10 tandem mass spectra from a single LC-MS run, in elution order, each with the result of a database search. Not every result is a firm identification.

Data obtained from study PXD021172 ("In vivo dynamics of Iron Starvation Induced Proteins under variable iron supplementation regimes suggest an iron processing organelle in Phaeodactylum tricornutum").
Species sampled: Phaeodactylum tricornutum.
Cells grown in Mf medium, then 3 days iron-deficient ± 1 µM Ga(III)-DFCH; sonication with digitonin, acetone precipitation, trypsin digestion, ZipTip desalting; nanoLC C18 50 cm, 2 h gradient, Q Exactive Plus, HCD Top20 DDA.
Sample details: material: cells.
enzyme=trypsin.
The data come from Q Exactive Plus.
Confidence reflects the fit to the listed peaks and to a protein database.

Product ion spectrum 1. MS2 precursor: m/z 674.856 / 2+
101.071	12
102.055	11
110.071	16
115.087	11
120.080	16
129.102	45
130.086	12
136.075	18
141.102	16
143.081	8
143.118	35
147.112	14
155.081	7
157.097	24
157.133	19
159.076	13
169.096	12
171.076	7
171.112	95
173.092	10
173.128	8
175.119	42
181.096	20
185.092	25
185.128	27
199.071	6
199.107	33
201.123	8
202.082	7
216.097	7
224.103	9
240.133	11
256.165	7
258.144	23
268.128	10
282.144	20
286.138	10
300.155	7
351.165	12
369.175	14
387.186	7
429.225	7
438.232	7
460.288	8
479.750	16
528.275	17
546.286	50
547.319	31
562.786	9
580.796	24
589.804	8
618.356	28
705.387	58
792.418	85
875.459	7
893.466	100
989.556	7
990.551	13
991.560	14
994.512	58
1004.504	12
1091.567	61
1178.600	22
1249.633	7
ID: VASPTTSSASTALR (confidence 0.99)
Chemical formula: C55H97N17O22
Bond coverage: 11 of 13
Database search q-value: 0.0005
Assigned peaks: 175.119 y1; 460.288 y4; 547.319 y5; 618.356 y6; 705.387 y7; 792.418 y8; 893.466 y9; 994.512 y10; 1091.567 y11; 546.286 y11++; 1178.600 y12; 589.804 y12++; 1249.633 y13; 171.112 b2; 258.144 b3; 875.459 y9-H2O; 580.796 y12-H2O++; 240.133 b3-H2O; 438.232 b5-H2O; 143.118 a2; 155.081 int(TA-H2O); 157.097 int(SP-CO); 157.133 int(AL-CO); 159.076 int(AS); 173.092 int(TA); 181.096 int(PT-H2O); 185.092 int(SP); 185.128 int(AL); 199.107 int(PT); 268.128 int(SPT-H2O); 282.144 int(PTT-H2O); 286.138 int(SPT); 300.155 int(PTT); 387.186 int(SPTT)

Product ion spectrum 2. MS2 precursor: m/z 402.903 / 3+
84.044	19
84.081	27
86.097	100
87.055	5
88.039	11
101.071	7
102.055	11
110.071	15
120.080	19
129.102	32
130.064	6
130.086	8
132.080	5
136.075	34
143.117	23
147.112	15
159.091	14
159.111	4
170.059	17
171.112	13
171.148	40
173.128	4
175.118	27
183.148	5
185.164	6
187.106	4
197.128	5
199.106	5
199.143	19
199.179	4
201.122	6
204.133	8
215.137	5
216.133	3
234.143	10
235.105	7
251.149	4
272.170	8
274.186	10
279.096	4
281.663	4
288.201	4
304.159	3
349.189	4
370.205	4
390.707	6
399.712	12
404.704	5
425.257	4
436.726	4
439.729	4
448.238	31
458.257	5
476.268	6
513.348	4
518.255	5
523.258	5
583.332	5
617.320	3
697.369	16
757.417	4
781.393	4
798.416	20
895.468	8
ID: VVLPTNTH[+57.0215]LR (confidence 0.60)
Assigned peaks: 175.118 y1; 288.201 y2; 583.332 y4; 697.369 y5; 349.189 y5++; 798.416 y6; 399.712 y6++; 895.468 y7; 448.238 y7++; 199.143 b2; 781.393 y6-NH3; 390.707 y6-H2O++; 439.729 y7-NH3++; 171.148 a2; 171.112 int(PT-CO); 199.106 int(PT); 523.258 int(NTH[+57.0215]L); 86.097 immonium L/I; 87.055 immonium N; 110.071 immonium H

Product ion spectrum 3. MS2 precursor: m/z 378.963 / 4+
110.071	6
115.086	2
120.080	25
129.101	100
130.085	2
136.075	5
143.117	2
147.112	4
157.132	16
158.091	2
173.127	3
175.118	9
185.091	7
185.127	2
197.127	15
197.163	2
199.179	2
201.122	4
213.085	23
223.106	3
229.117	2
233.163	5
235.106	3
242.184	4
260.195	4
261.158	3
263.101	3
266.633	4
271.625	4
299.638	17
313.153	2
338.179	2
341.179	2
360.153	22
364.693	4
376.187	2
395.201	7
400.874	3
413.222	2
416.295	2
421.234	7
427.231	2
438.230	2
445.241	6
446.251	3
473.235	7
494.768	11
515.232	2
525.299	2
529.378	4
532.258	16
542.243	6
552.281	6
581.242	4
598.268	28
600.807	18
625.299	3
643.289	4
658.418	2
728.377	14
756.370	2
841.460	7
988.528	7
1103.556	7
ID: ALKPDVIIMHGYR (confidence 0.75)
Assigned peaks: 175.118 y1; 338.179 y2; 395.201 y3; 532.258 y4; 266.633 y4++; 988.528 y8; 494.768 y8++; 1103.556 y9; 552.281 y9++; 600.807 y10++; 400.874 y10+++; 185.127 b2; 525.299 b5; 158.091 y1-NH3; 515.232 y4-NH3; 197.127 b4-NH3++; 157.132 a2; 341.179 int(KPD); 110.071 immonium H; 136.075 immonium Y

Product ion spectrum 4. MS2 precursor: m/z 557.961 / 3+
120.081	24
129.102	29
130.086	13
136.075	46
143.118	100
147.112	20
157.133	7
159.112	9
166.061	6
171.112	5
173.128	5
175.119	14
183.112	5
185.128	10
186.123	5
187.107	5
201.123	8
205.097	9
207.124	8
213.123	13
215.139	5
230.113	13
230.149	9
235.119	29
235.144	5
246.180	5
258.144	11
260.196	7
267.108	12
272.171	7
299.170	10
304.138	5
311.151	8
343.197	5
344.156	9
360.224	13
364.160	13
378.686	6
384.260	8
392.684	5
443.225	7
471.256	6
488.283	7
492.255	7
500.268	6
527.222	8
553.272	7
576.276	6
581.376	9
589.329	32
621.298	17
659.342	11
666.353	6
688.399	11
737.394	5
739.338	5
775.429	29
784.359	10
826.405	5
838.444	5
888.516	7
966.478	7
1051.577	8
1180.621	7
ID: [+57.0215]-ISPHEYLSVTQNVK (confidence 0.80)
Assigned peaks: 147.112 y1; 246.180 y2; 360.224 y3; 488.283 y4; 589.329 y5; 688.399 y6; 775.429 y7; 888.516 y8; 1051.577 y9; 1180.621 y10; 659.342 y11++; 171.112 b1; 258.144 b2; 492.255 b4; 621.298 b5; 311.151 b5++; 784.359 b6; 392.684 b6++; 129.102 y1-H2O; 130.086 y1-NH3; 343.197 y3-NH3; 471.256 y4-NH3; 143.118 a1; 230.149 a2; 159.112 int(SV-CO); 173.128 int(LS-CO); 183.112 int(LS-H2O); 187.107 int(SV); 201.123 int(LS); 207.124 int(PH-CO); 230.113 int(TQ); 235.119 int(PH); 267.108 int(HE); 344.156 int(TQN); 364.160 int(PHE); 443.225 int(VTQN); 527.222 int(PHEY); 136.075 immonium Y

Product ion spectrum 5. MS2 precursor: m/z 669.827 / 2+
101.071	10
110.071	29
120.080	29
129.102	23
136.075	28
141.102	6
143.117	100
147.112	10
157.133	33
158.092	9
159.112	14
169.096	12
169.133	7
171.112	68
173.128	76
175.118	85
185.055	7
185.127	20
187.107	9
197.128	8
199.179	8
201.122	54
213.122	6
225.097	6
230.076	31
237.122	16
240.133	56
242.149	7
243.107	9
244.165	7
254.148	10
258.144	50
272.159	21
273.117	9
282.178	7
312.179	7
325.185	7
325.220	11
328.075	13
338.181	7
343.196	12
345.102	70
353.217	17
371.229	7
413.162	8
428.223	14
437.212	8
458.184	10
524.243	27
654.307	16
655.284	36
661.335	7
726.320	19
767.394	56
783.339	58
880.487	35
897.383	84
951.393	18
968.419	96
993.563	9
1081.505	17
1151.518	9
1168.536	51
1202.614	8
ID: AVSLANGAMSFDR (confidence 0.99)
Chemical formula: C56H91N17O19S
Bond coverage: 10 of 12
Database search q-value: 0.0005
Assigned peaks: 175.118 y1; 437.212 y3; 524.243 y4; 655.284 y5; 726.320 y6; 783.339 y7; 897.383 y8; 968.419 y9; 1081.505 y10; 1168.536 y11; 171.112 b2; 258.144 b3; 371.229 b4; 158.092 y1-NH3; 273.117 y2-NH3; 951.393 y9-NH3; 1151.518 y11-NH3; 240.133 b3-H2O; 353.217 b4-H2O; 143.117 a2; 157.133 int(LA-CO); 159.112 int(VS-CO); 169.096 int(VS-H2O); 173.128 int(SL-CO); 185.127 int(LA); 187.107 int(VS); 201.122 int(SL); 243.107 int(ANG); 254.148 int(SLA-H2O); 272.159 int(SLA); 120.080 immonium F

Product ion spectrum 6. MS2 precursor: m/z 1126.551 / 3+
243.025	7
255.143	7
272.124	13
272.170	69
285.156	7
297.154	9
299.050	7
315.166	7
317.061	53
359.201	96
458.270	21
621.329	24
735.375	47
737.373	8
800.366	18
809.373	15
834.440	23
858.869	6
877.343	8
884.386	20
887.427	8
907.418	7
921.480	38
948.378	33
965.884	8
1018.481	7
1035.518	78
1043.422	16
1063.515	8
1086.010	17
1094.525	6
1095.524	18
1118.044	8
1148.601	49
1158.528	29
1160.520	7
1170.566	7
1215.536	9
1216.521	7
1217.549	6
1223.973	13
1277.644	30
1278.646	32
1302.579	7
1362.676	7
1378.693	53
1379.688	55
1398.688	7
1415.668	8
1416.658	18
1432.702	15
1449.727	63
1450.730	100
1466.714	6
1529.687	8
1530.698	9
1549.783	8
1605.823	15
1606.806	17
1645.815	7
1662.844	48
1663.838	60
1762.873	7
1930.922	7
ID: AAEYM[+15.9949]TH[+57.0215]APLGSLNSVGGVATEINSVNYVSPR (confidence 0.70)
Assigned peaks: 272.170 y2; 359.201 y3; 458.270 y4; 621.329 y5; 735.375 y6; 834.440 y7; 921.480 y8; 1035.518 y9; 1148.601 y10; 1277.644 y11; 1378.693 y12; 1449.727 y13; 1605.823 y15; 1662.844 y16; 272.124 b3; 877.343 b7; 948.378 b8; 1158.528 b10; 1215.536 b11; 1302.579 b12; 1415.668 b13; 1529.687 b14; 255.143 y2-NH3; 1018.481 y9-NH3; 1432.702 y13-NH3; 1645.815 y16-NH3; 884.386 b8-CH4SO; 1094.525 b10-CH4SO; 800.366 b15-NH3++; 285.156 int(GGVA); 297.154 int(SLN-H2O); 315.166 int(SLN); 1278.646 y11 isotope; 1379.688 y12 isotope; 1450.730 y13 isotope; 1530.698 b14 isotope; 1663.838 y16 isotope

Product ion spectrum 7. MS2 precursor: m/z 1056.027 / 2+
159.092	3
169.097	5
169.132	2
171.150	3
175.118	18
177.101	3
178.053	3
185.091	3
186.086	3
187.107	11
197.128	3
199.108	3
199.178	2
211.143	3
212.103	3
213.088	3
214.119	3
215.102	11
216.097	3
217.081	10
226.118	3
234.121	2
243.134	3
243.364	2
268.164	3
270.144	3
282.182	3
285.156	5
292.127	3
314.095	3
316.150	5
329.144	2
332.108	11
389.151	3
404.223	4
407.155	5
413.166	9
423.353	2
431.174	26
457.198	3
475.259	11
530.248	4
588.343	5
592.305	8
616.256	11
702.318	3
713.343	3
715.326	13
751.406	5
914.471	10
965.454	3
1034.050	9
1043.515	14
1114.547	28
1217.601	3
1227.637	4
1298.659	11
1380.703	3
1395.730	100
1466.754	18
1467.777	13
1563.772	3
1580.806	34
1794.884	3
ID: VDTDVNAPALAEYYLATQR picked at isotope +1 (confidence 0.99)
Chemical formula: C93H144N24O32
Bond coverage: 16 of 18
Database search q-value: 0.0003
Assigned peaks: 175.118 y1; 404.223 y3; 475.259 y4; 588.343 y5; 751.406 y6; 914.471 y7; 1043.515 y8; 1114.547 y9; 1227.637 y10; 1298.659 y11; 1395.730 y12; 1466.754 y13; 1580.806 y14; 1794.884 y16; 215.102 b2; 316.150 b3; 431.174 b4; 530.248 b5; 715.326 b7; 1563.772 y14-NH3; 413.166 b4-H2O; 187.107 a2; 169.097 int(AP); 186.086 int(NA); 214.119 int(VN); 217.081 int(DT); 282.182 int(PAL); 285.156 int(VNA); 314.095 int(DTD-H2O); 329.144 int(DVN); 332.108 int(DTD)

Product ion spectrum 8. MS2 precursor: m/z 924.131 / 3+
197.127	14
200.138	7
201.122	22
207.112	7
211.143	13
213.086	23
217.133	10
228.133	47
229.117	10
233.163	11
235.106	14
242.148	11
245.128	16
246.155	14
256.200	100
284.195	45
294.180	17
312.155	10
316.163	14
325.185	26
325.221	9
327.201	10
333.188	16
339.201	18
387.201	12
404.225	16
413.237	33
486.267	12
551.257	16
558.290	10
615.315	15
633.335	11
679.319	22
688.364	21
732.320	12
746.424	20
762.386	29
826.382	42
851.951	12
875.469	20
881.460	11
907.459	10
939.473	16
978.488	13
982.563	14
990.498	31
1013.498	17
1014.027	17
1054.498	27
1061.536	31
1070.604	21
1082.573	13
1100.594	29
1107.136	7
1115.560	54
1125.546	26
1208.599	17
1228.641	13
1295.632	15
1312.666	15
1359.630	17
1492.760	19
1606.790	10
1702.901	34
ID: [+57.0215]-LLEPVKESFPDVSFADIFQM[+15.9949]ASAR (confidence 0.70)
Assigned peaks: 246.155 y2; 333.188 y3; 404.225 y4; 551.257 y5; 679.319 y6; 826.382 y7; 939.473 y8; 1054.498 y9; 1125.546 y10; 1359.630 y12; 284.195 b2; 413.237 b3; 1100.594 b9; 1312.666 b11; 316.163 y3-NH3; 387.201 y4-NH3; 615.315 y6-CH4SO; 762.386 y7-CH4SO; 875.469 y8-CH4SO; 990.498 y9-CH4SO; 1061.536 y10-CH4SO; 1208.599 y11-CH4SO; 1606.790 y15-CH4SO; 1082.573 b9-H2O; 1295.632 b11-NH3; 907.459 b16-H2O++; 256.200 a2; 312.155 int(PDV); 325.221 int(PVK); 688.364 int(PVKESF)

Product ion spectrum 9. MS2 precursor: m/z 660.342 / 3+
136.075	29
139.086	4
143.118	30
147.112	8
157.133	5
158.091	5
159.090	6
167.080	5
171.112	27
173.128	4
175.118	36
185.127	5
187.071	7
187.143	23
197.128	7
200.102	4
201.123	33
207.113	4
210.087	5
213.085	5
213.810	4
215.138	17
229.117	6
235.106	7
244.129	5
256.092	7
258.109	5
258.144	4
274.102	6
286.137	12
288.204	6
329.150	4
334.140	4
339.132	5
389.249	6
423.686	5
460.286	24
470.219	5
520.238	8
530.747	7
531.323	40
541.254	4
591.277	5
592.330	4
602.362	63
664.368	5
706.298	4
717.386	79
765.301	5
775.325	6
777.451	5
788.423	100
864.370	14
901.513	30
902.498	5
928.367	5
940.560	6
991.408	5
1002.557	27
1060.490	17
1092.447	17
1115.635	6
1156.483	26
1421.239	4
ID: VADSFADSALTIADAAATLR (confidence 0.99)
Chemical formula: C85H139N23O31
Bond coverage: 16 of 19
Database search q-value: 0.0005
Assigned peaks: 175.118 y1; 288.204 y2; 389.249 y3; 460.286 y4; 531.323 y5; 602.362 y6; 717.386 y7; 788.423 y8; 901.513 y9; 1002.557 y10; 1115.635 y11; 171.112 b2; 286.137 b3; 520.238 b5; 591.277 b6; 706.298 b7; 864.370 b9; 158.091 y1-NH3; 775.325 b8-H2O; 1060.490 b11-H2O; 143.118 a2; 258.144 a3; 157.133 int(AL-CO); 185.127 int(AL); 187.071 int(AD); 187.143 int(LT-CO); 197.128 int(LT-H2O); 207.113 int(SF-CO); 215.138 int(LT); 235.106 int(SF); 244.129 int(AAT); 256.092 int(ADS-H2O); 258.109 int(ADA); 274.102 int(ADS); 334.140 int(FAD)

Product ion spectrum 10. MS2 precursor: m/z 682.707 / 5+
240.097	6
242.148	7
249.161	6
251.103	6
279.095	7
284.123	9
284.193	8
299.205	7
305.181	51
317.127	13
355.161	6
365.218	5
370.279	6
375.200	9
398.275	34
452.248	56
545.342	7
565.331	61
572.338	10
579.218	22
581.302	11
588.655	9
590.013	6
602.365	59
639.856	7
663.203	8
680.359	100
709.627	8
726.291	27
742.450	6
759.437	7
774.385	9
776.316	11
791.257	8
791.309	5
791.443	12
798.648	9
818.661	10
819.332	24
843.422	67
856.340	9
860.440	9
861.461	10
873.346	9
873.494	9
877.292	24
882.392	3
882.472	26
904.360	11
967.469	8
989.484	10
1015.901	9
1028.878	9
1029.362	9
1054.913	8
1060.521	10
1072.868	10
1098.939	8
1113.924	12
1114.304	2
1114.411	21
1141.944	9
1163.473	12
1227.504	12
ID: KVAVFGVGDQQSYGDNFC[+57.0215]DAAGELYDLFSAK, carrying a potassium ion in place of a proton (+37.956 Da) at an undetermined site (confidence 0.40)
Assigned peaks: 305.181 y3; 452.248 y4; 565.331 y5; 680.359 y6; 843.422 y7; 1015.901 y18++; 299.205 b3; 398.275 b4; 545.342 b5; 602.365 b6; 1227.504 b23++; 1054.913 b19-NH3++; 370.279 a4; 251.103 int(SY); 279.095 int(YD); 375.200 int(AVFG)